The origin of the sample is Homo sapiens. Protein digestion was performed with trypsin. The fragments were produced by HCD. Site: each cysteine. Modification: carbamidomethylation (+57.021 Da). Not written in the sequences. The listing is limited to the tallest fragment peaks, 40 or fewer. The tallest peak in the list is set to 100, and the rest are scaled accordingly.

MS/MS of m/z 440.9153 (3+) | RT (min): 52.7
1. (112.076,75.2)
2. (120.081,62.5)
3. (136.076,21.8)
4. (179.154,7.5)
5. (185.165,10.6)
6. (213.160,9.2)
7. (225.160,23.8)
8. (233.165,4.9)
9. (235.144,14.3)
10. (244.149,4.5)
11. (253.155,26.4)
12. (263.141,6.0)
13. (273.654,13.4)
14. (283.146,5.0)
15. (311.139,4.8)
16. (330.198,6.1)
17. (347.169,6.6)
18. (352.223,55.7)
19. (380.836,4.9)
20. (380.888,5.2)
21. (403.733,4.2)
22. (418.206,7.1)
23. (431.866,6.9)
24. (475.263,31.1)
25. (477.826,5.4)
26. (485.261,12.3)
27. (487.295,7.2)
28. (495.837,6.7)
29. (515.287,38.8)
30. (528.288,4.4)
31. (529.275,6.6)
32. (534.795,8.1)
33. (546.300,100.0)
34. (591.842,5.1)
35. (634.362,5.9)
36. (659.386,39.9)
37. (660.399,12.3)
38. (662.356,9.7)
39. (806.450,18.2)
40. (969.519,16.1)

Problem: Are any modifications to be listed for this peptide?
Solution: Yes. What should be reported: acetylation on the N-terminus.

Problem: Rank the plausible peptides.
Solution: {"(ac)-PIVYFLAGRDK": 0.99}

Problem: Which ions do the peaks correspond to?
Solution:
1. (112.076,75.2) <a1>
2. (120.081,62.5) <immonium F>
3. (136.076,21.8) <immonium Y>
4. (179.154,7.5) <?>
5. (185.165,10.6) <internal IV-CO>
6. (213.160,9.2) <internal IV>
7. (225.160,23.8) <a2>
8. (233.165,4.9) <?>
9. (235.144,14.3) <b2-H2O>
10. (244.149,4.5) <?>
11. (253.155,26.4) <b2>
12. (263.141,6.0) <internal VY>
13. (273.654,13.4) <y5(2+)>
14. (283.146,5.0) <internal YF-CO>
15. (311.139,4.8) <internal YF>
16. (330.198,6.1) <y6(2+)>
17. (347.169,6.6) <?>
18. (352.223,55.7) <b3>
19. (380.836,4.9) <?>
20. (380.888,5.2) <?>
21. (403.733,4.2) <y7(2+)>
22. (418.206,7.1) <?>
23. (431.866,6.9) <?>
24. (475.263,31.1) <y4>
25. (477.826,5.4) <?>
26. (485.261,12.3) <y8(2+)>
27. (487.295,7.2) <a4>
28. (495.837,6.7) <?>
29. (515.287,38.8) <b4>
30. (528.288,4.4) <y5-H2O>
31. (529.275,6.6) <y5-NH3>
32. (534.795,8.1) <y9(2+)>
33. (546.300,100.0) <y5>
34. (591.842,5.1) <?>
35. (634.362,5.9) <a5>
36. (659.386,39.9) <y6>
37. (660.399,12.3) <?>
38. (662.356,9.7) <b5>
39. (806.450,18.2) <y7>
40. (969.519,16.1) <y8>

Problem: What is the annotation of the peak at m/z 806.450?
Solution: What appears at m/z 806.450 is y7, namely the last 7 residues (FLAGRDK), charge 1+.

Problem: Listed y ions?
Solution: y4, y5, y6, y7, y8 and y9.

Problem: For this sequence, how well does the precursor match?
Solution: Error +0.2 ppm vs. calculated m/z 440.9152.